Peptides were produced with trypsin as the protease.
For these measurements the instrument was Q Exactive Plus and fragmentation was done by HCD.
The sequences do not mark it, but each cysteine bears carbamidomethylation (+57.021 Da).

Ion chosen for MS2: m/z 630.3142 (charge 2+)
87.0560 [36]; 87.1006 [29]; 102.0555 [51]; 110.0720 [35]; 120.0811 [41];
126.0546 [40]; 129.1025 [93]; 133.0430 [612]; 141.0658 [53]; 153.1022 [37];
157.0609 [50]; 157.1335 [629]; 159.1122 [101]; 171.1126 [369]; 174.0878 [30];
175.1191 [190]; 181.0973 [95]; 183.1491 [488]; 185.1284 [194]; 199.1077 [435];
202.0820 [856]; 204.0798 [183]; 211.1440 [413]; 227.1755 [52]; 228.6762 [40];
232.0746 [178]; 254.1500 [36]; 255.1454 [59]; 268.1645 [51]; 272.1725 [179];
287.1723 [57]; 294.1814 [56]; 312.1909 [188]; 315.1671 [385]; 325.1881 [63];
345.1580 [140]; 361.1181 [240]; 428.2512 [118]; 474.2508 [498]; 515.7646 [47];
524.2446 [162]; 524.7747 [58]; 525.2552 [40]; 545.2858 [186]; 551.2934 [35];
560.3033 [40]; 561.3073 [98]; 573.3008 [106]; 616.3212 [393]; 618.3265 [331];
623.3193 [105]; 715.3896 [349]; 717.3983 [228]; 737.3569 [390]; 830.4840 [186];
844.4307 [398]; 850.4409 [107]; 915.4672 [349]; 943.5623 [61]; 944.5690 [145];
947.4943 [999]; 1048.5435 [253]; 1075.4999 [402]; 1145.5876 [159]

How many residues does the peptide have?
It has 11 residues.

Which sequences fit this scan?
AICAEVASWPR
Match probability: 0.99

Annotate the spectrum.
102.0555	imm(E)
133.0430	imm(C(cam))
157.1335	a2+
175.1191	y1+
185.1284	b2+
255.1454	y2-NH3+
272.1725	y2+
345.1580	b3+
361.1181	int CAE
545.2858	y4+
616.3212	y5+
715.3896	y6+
844.4307	y7+
915.4672	y8+
1075.4999	y9+

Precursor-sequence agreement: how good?
We calculate m/z 630.3137, so the error is +0.8 ppm.

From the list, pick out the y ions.
y1, y2, y4, y5, y6, y7, y8 and y9.